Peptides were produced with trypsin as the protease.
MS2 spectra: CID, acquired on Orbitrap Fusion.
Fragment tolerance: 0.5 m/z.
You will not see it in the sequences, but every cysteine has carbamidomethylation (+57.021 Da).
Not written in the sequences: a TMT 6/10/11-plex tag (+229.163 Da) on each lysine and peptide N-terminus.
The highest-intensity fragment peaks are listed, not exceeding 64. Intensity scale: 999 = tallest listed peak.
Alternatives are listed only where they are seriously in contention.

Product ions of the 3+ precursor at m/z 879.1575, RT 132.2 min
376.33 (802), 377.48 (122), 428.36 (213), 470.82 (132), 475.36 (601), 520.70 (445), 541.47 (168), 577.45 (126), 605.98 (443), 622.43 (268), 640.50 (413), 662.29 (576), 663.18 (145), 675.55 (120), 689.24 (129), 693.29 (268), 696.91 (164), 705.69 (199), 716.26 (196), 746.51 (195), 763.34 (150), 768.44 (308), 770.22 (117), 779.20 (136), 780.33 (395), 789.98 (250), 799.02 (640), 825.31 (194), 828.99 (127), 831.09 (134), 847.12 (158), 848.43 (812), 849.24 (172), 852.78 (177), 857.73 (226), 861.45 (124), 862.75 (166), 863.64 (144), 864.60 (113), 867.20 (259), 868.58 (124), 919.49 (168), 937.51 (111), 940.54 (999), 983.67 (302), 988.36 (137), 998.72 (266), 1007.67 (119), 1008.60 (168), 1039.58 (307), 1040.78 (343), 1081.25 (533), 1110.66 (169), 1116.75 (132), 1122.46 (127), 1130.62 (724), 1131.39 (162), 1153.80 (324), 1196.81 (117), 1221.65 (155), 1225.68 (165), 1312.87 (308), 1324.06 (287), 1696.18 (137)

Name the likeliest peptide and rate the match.
VVIVGAGSAGLGISDAVCSAM(+15.99)VK (prob. 99%)

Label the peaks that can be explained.
376.33: y1; 475.36: y2; 622.43: y3; 780.33: y5; 940.54: y6; 470.82: y6++; 1039.58: y7; 1110.66: y8; 1225.68: y9; 1312.87: y10; 862.75: y15++; 428.36: b2; 541.47: b3; 640.50: b4; 768.44: b6; 983.67: b9; 1040.78: b10; 1153.80: b11; 577.45: b11++; 605.98: b12++; 662.29: b13++; 1696.18: b17; 848.43: b17++; 1007.67: b20++; 1081.25: b21++; 1130.62: b22++; 675.55: y4-H2O; 998.72: y19++ or b20-H2O++; 377.48: y1 13C